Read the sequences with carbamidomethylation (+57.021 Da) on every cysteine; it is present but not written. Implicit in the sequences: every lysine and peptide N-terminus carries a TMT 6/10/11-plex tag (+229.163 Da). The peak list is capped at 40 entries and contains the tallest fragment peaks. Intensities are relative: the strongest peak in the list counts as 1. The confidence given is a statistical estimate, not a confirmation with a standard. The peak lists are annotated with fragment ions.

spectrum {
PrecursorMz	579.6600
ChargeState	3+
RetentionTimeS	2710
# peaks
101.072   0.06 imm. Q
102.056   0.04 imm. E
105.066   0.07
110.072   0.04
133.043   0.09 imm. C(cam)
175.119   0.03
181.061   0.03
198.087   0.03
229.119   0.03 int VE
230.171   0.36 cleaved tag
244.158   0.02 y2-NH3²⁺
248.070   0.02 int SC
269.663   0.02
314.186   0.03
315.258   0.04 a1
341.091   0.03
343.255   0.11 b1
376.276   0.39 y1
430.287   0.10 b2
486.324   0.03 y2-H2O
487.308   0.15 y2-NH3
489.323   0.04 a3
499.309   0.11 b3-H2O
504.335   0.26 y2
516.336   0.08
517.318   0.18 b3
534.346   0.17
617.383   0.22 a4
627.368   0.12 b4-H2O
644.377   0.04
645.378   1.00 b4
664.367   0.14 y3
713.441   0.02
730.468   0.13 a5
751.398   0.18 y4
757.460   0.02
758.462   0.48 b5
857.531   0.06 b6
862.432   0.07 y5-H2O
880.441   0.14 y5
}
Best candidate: LSSQLVESCQK 99%
Modifications: only the fixed ones
Molecular formula: C68[13C]8H131N17[15N]2O24S
Monoisotopic mass: 1735.9544 Da
Error: +2.2 ppm
Cleavages seen: 10 of 10
Order not shown by the fragments: none

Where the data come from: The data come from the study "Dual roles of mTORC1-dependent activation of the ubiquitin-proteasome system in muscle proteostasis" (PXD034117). Sample source (organism): Mus musculus. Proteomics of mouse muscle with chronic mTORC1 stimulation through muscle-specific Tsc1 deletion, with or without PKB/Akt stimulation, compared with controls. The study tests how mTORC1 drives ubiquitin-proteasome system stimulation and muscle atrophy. Proteins were digested with trypsin. Acquisition instrument: Q Exactive HF.